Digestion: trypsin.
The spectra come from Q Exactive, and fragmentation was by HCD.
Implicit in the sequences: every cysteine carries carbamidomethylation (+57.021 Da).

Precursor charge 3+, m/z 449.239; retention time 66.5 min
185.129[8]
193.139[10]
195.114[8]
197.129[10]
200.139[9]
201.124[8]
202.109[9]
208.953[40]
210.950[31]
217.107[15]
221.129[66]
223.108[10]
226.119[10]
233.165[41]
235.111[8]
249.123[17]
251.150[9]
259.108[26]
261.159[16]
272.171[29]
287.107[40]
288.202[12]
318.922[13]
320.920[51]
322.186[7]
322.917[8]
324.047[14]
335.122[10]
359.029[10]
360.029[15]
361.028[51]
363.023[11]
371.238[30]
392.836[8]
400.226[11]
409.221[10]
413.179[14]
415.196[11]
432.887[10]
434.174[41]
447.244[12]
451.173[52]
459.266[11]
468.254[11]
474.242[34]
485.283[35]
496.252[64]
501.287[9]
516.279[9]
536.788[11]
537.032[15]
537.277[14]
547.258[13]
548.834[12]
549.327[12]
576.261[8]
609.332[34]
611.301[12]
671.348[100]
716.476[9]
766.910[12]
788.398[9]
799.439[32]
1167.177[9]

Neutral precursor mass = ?
First m/z − 1.00728, then × 3: 1344.695 Da.

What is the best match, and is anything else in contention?
  [+42.0106]-PM[+15.9949]FIVNTNVPR (0.90)

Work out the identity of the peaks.
223.108 = b2-CH4SO, 259.108 = a2, 272.171 = y2, 287.107 = b2, 371.238 = y3, 400.226 = y7 2+, 434.174 = b3, 468.254 = y4-NH3, 485.283 = y4, 547.258 = b4, 799.439 = y7

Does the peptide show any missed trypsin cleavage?
None were missed.